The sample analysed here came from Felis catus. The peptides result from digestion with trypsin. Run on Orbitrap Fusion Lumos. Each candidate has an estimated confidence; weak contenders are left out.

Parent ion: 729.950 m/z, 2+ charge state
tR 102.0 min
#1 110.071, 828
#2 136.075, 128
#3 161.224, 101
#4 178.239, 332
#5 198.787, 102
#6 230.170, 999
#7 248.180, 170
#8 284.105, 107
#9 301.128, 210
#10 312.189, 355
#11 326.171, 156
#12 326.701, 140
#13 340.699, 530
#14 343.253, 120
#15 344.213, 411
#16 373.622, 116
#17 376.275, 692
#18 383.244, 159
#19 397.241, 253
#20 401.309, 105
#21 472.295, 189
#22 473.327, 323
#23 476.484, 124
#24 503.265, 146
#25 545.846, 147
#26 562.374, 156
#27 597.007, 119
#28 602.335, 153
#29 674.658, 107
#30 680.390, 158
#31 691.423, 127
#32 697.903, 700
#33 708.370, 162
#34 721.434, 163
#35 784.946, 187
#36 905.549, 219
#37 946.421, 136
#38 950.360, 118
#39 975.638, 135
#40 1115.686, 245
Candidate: [TMT6plex]-NPLTLESVK[TMT6plex]
Conf.: 99%
Next best: none close
PTMs: a TMT 6/10/11-plex tag on the N-terminus and a TMT 6/10/11-plex tag on K9
Intensity explained: 34%
Organism: Felis catus
Measured neutral mass: 1457.885 Da
Order not shown by the fragments: P2-L3, T4-L5, S7-V8
Peaks accounted for:
#1 110.071, 828 [unknown]
#2 136.075, 128 [unknown]
#3 161.224, 101 [unknown]
#4 178.239, 332 [unknown]
#5 198.787, 102 [unknown]
#6 230.170, 999 [whole tag]
#7 248.180, 170 [unknown]
#8 284.105, 107 [unknown]
#9 301.128, 210 [unknown]
#10 312.189, 355 [PLT internal]
#11 326.171, 156 [unknown]
#12 326.701, 140 [unknown]
#13 340.699, 530 [unknown]
#14 343.253, 120 [unknown]
#15 344.213, 411 [b1]
#16 373.622, 116 [unknown]
#17 376.275, 692 [y1]
#18 383.244, 159 [unknown]
#19 397.241, 253 [unknown]
#20 401.309, 105 [unknown]
#21 472.295, 189 [unknown]
#22 473.327, 323 [unknown]
#23 476.484, 124 [unknown]
#24 503.265, 146 [unknown]
#25 545.846, 147 [unknown]
#26 562.374, 156 [y3]
#27 597.007, 119 [unknown]
#28 602.335, 153 [unknown]
#29 674.658, 107 [unknown]
#30 680.390, 158 [unknown]
#31 691.423, 127 [y4]
#32 697.903, 700 [unknown]
#33 708.370, 162 [unknown]
#34 721.434, 163 [p-NH3 2+]
#35 784.946, 187 [unknown]
#36 905.549, 219 [y6]
#37 946.421, 136 [unknown]
#38 950.360, 118 [unknown]
#39 975.638, 135 [unknown]
#40 1115.686, 245 [y8]